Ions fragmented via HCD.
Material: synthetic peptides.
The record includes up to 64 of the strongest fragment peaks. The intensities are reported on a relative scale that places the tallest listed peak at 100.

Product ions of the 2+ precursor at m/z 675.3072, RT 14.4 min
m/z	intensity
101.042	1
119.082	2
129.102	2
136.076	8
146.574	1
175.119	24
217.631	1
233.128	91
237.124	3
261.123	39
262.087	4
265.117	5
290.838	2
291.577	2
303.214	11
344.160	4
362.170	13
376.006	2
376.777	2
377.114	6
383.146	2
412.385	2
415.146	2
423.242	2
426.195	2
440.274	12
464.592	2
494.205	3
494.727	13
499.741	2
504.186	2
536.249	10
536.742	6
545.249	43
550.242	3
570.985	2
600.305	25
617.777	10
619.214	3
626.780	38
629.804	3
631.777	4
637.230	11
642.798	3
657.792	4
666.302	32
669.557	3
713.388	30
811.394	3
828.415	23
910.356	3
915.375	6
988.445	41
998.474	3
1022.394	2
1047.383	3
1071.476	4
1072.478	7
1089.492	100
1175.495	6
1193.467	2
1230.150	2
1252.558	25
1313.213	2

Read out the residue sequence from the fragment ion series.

The precursor m/z of 675.3072 at charge 2+ translates to a neutral mass of 1348.600 Da.

Series: y; read from: C-terminus; start: water plus a proton (19.018):
y1 175.119: +156.101 = R
y2 303.214: +128.095 = K
y3 440.274: +137.060 = H
y4 600.305: +160.031 = C(+57.02)
y5 713.388: +113.083 = L/I
y6 828.415: +115.027 = D
y7 988.445: +160.030 = C(+57.02)
y8 1089.492: +101.047 = T
y9 1252.558: +163.066 = Y
Final y -> MH+: 97.05 = P

b ions, from the N-terminus, starting at a proton (1.007):
b2 261.123: +260.116 = a gap that may be L/I + M(+15.99), or P + Y (this step gives no order)
b3 362.170: +101.047 = T
b5 637.230: +275.060 = a gap that may be C(+57.02) + D (this step gives no order)
b(n) 1175.495: +538.265 = residues not identified by this step
Delta (MH+ - H2O - last b): 156.10 = R

matched_peptide = PYTC(+57.02)DIC(+57.02)HKR; calculated_mass = 1348.602 Da. The steps do not tell L from I, so the letters chosen there are not shown by the ladders.

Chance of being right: 0.99
Ion assignments: 175.12: y1; 303.21: y2; 440.27: y3; 600.31: y4; 713.39: y5; 828.42: y6; 988.45: y7; 494.73: y7²⁺; 1089.49: y8; 545.25: y8²⁺; 1252.56: y9; 626.78: y9²⁺; 261.12: b2; 362.17: b3; 637.23: b5; 1175.50: b9; 423.24: y3-NH3; 811.39: y6-NH3; 1071.48: y8-H2O; 1072.48: y8-NH3; 536.25: y8-H2O²⁺; 536.74: y8-NH3²⁺; 617.78: y9-H2O²⁺; 344.16: b3-H2O; 504.19: b4-H2O; 619.21: b5-H2O; 233.13: a2; 666.30: prec-H2O²⁺; 237.12: internal YT-CO; 262.09: internal TC(+57.02); 265.12: internal YT; 377.11: internal TC(+57.02)D; 426.20: internal C(+57.02)HK; 136.08: Y immonium